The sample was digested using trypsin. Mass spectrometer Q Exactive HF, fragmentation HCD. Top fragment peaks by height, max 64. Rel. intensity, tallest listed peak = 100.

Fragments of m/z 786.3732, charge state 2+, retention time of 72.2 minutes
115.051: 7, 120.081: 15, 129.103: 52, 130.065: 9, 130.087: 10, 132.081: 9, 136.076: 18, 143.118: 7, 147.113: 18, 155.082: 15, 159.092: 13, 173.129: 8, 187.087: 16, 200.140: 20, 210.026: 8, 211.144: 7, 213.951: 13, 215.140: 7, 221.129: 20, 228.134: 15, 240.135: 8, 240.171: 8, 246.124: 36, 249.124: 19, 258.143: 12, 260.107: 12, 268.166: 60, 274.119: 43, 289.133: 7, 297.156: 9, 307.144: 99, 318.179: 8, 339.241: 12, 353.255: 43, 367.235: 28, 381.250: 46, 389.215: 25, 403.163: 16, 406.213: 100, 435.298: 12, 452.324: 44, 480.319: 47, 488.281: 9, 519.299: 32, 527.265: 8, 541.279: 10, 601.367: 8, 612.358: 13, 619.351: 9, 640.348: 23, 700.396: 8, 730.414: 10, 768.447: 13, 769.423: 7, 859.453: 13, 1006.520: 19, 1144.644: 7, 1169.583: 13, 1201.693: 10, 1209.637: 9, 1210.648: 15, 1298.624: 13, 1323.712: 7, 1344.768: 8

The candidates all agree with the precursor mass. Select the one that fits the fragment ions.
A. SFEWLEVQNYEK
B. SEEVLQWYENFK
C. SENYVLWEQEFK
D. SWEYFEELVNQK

The peptide is SWEYFEELVNQK (D).

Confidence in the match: 0.99
Annotated peaks: 147.113 -> y1; 389.215 -> y3; 488.281 -> y4; 601.367 -> y5; 730.414 -> y6; 859.453 -> y7; 1006.520 -> y8; 1169.583 -> y9; 1298.624 -> y10; 274.119 -> b2; 403.163 -> b3; 129.103 -> y1-H2O; 130.087 -> y1-NH3; 258.143 -> y2-NH3; 246.124 -> a2; 120.081 -> imm(F); 136.076 -> imm(Y); 159.092 -> imm(W)